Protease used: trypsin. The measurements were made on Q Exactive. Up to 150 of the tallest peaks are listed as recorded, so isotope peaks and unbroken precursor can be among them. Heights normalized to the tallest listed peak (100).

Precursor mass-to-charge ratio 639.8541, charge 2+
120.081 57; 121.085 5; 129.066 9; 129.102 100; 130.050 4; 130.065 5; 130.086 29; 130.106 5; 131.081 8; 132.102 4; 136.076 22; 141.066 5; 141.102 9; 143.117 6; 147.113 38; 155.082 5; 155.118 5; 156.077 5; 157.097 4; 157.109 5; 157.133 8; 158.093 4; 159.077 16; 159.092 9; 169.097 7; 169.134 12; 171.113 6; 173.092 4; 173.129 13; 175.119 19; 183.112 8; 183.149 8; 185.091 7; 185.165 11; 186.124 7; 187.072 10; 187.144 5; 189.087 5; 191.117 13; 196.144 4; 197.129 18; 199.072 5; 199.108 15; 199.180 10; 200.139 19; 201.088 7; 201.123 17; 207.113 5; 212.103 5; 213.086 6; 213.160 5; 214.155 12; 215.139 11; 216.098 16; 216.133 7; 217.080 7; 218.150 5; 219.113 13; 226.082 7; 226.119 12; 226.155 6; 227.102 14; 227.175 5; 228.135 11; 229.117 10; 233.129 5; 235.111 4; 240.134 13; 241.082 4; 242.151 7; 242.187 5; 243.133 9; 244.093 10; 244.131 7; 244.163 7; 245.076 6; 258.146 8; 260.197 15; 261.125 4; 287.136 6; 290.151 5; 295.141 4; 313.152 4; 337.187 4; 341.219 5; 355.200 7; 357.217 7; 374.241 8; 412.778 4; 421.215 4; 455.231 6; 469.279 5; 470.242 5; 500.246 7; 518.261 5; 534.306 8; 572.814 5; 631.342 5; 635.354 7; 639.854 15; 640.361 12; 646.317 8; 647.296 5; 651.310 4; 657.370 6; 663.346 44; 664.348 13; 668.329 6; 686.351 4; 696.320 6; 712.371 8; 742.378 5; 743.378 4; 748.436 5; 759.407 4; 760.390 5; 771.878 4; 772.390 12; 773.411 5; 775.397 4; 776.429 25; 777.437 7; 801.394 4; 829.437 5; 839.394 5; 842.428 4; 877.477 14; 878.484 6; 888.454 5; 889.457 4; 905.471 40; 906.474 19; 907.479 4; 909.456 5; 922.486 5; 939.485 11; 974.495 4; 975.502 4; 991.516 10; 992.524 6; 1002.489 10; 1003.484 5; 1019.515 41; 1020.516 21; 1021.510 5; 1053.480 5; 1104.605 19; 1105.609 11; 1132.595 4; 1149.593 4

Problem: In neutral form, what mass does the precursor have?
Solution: 1277.694 Da; that is (m/z − 1.00728) times 2.

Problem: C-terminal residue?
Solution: Lysine (K)

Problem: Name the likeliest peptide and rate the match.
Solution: RYTIELENLK
Confidence in the match: 0.99

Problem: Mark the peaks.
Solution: 129.102: y1-H2O+ | 130.086: y1-NH3+ | 136.076: imm Y | 147.113: y1+ | 242.187: y2-H2O+ | 260.197: y2+ | 357.217: y3-NH3+ | 374.241: y3+ | 421.215: b3+ | 534.306: b4+ | 631.342: precursor-NH3++ | 635.354: a5+ | 639.854: precursor++ | 640.361: precursor++ iso1 | 646.317: b5-NH3+ | 663.346: b5+ | 664.348: b5+ iso1 | 748.436: a6+ | 759.407: b6-NH3+ | 776.429: b6+ | 777.437: b6+ iso1 | 877.477: a7+ | 878.484: a7+ iso1 | 888.454: b7-NH3+ | 889.457: b7-NH3+ iso1 | 905.471: b7+ | 906.474: b7+ iso1 | 907.479: b7+ iso2 | 991.516: a8+ | 992.524: a8+ iso1 | 1002.489: b8-NH3+ | 1003.484: b8-NH3+ iso1 | 1019.515: b8+ | 1020.516: b8+ iso1 | 1104.605: a9+ | 1105.609: a9+ iso1 | 1132.595: b9+

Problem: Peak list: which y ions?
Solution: y1, y2 and y3.

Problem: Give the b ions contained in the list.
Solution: b3, b4, b5, b6, b7, b8 and b9.